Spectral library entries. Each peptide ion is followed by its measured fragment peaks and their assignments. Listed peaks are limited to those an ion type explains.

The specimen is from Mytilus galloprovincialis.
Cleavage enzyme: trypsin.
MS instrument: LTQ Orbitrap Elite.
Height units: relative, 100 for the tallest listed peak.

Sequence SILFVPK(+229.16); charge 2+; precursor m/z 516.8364
[120.08, 7] [imm. F]; [173.13, 35] [a2]; [201.12, 26] [b2]; [230.17, 13] [cleaved tag]; [233.16, 11] [int LF-CO]; [261.16, 9] [int LF]; [296.20, 1] [b3-H2O]; [314.21, 14] [b3]
[376.28, 18] [y1]; [455.32, 1] [y2-H2O]; [461.27, 1] [b4]; [473.33, 100] [y2]; [572.40, 9] [y3]; [719.46, 5] [y4]; [832.55, 2] [y5]
Estimated confidence: almost certain, 98%

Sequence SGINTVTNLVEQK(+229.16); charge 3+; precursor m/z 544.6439
[102.05, 6] [imm. E]; [198.09, 12] [int NT-H2O]; [200.14, 5] [int IN-CO]; [216.10, 14] [int NT]; [228.13, 7] [int IN]; [230.17, 30] [cleaved tag]; [258.15, 6] [b3]; [329.18, 8] [int INT]
[372.19, 5] [b4]; [376.28, 67] [y1]; [428.25, 6] [int INTV]; [473.24, 9] [b5]; [487.31, 23] [y2-NH3]; [504.33, 68] [y2]; [554.30, 11] [b6-H2O]; [615.37, 21] [y3-H2O]
[633.38, 100] [y3]; [732.45, 29] [y4]; [999.55, 9] [b10]
Estimated confidence: almost certain, 99%

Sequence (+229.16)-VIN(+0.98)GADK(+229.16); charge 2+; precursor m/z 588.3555
[230.17, 100] [cleaved tag]; [301.24, 25] [a1]; [329.24, 49] [b1]; [376.28, 37] [y1]; [414.33, 7] [a2]; [442.32, 18] [b2]; [491.30, 11] [y2]; [557.35, 50] [b3]
[562.34, 6] [y3]; [614.37, 5] [b4]; [619.36, 55] [y4]; [717.36, 7] [y5-NH3]; [734.39, 58] [y5]; [800.43, 17] [b6]; [847.47, 33] [y6]
Estimated confidence: almost certain, 99%

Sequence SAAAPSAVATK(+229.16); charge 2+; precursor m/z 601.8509
[143.08, 6] [int AA]; [157.10, 16] [int PS-CO]; [159.08, 68] [b2]; [167.08, 9] [int PS-H2O]; [171.11, 6] [int AV]; [185.09, 28] [int PS]; [212.10, 6] [b3-H2O]; [230.11, 86] [b3]
[230.17, 79] [cleaved tag]; [238.12, 24] [int APS-H2O]; [256.13, 32] [int APS]; [327.16, 8] [int AAPS]; [355.20, 9] [int PSAV]; [376.28, 36] [y1]; [426.23, 6] [int PSAVA]; [459.31, 5] [y2-H2O]
[477.32, 54] [y2]; [548.36, 100] [y3]; [629.42, 5] [y4-H2O]; [647.43, 48] [y4]; [718.47, 31] [y5]; [787.49, 6] [y6-H2O]; [805.50, 54] [y6]; [884.53, 5] [y7-H2O]
[902.55, 83] [y7]
Estimated confidence: almost certain, 99%

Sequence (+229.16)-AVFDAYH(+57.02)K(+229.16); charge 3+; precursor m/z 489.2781
[110.07, 12] [imm. H]; [136.08, 35] [imm. Y]; [230.17, 45] [cleaved tag]; [263.10, 3] [int FD]; [273.21, 6] [a1]; [301.21, 14] [b1]; [330.16, 3] [int YH(+57.02)-CO]; [358.15, 2] [int YH(+57.02)]
[359.25, 2] [y1-NH3]; [372.28, 5] [a2]; [376.28, 57] [y1]; [400.27, 21] [b2]; [547.34, 12] [b3]; [552.35, 2] [y2-H2O]; [570.36, 30] [y2]; [662.37, 100] [b4]
[705.42, 7] [a5]; [733.41, 46] [b5]; [804.45, 3] [y4]; [868.48, 3] [a6]; [896.47, 12] [b6]; [919.48, 9] [y5]; [1066.55, 4] [y6]
Estimated confidence: highly likely, 90%

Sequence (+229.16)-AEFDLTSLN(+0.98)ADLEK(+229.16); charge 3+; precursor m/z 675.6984
[159.08, 2] [int N(+0.98)A-CO]; [173.13, 6] [int SL-CO]; [187.07, 2] [int N(+0.98)A]; [201.12, 6] [int SL]; [229.12, 4] [int DL]; [230.17, 12] [cleaved tag]; [301.21, 4] [b1]; [302.10, 2] [int N(+0.98)AD]
[316.15, 2] [int SLN(+0.98)]; [376.28, 25] [y1]; [430.25, 7] [b2]; [505.32, 27] [y2]; [577.32, 10] [b3]; [618.40, 14] [y3]; [692.35, 100] [b4]; [733.43, 15] [y4]
[777.43, 3] [a5]; [804.47, 7] [y5]; [805.43, 29] [b5]; [878.48, 2] [a6]; [888.47, 8] [b6-H2O]; [906.48, 12] [b6]; [919.50, 13] [y6]; [965.51, 3] [a7]
[975.50, 15] [b7-H2O]; [993.50, 3] [b7]; [1204.61, 2] [b9-NH3]; [1221.61, 2] [b9]; [1407.68, 4] [b11]
Estimated confidence: almost certain, 99%